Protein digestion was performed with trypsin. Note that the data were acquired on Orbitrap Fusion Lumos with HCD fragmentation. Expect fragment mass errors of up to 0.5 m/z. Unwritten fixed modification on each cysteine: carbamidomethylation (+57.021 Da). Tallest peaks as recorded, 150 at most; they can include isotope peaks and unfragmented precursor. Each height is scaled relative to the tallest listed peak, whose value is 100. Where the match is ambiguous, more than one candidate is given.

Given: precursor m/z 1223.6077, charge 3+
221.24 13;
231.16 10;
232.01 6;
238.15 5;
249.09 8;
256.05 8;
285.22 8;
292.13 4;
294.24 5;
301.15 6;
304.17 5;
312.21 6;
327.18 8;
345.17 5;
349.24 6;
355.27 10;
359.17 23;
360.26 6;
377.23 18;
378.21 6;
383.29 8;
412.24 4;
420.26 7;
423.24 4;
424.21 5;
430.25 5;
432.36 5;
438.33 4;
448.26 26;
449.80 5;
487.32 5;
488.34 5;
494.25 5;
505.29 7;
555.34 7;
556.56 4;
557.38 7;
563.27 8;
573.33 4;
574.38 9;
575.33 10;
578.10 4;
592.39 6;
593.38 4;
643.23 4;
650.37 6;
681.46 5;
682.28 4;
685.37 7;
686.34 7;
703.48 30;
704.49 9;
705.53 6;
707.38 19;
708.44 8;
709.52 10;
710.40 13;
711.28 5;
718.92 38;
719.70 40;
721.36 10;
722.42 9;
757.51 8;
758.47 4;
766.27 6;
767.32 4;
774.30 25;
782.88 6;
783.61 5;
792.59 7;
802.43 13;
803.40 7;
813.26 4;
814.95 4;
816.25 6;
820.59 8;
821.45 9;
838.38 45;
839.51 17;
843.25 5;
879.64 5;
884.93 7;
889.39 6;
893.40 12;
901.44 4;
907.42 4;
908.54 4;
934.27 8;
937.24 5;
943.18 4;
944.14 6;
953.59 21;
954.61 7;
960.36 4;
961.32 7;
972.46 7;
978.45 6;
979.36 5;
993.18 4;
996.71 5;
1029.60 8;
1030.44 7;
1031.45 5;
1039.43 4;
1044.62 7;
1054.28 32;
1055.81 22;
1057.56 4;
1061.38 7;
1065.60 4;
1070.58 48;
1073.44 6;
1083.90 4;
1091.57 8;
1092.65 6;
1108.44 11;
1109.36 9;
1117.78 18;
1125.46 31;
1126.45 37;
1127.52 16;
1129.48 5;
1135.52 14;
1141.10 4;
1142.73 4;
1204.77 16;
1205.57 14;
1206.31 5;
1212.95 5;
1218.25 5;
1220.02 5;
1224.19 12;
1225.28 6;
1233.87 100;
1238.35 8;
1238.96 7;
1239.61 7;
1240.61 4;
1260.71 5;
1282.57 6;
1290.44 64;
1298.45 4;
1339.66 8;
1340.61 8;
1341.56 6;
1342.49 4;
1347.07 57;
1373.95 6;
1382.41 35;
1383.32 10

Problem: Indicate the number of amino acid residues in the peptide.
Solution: Residue count: 35.

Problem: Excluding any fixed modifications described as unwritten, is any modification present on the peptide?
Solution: No, nothing to report.

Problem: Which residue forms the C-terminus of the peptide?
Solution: Arginine (R).

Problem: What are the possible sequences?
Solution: FTQAGSEVSALLGRIPSAVGYQPTLATDMGSMQER
Certainty: almost certain
Also possible: -

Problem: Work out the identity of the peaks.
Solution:
a2	221.24
b2-H2O	231.16
b2	249.09
y2	304.17
a3	349.24
b3-H2O	359.17
b3	377.23
b3 13C	378.21
b4-H2O	430.25
b4	448.26
b5-H2O	487.32
b5	505.29
y4	563.27
b6-H2O	574.38
b6-NH3	575.33
b6	592.39
y5	650.37
y6	707.38
y6 13C	708.44
b14++	709.52
y13++	718.92
b7	721.36
b8-H2O	802.43
y7-NH3	821.45
y7	838.38
y7 13C	839.51
b9	907.42
b10	978.45
y9	1054.28
y30+++	1055.81
b11	1091.57
b11 13C	1092.65
y10	1125.46
y21++	1126.45
y22++ or b12	1204.77
y12	1339.66
y12 13C	1340.61

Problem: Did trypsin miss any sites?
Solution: Missed after R14; count 1.

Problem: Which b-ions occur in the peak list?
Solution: b2, b3, b4, b5, b6, b7, b9, b10, b11 and b14.

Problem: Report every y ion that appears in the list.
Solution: y2, y4, y5, y6, y7, y9, y10, y12, y13, y21 and y30.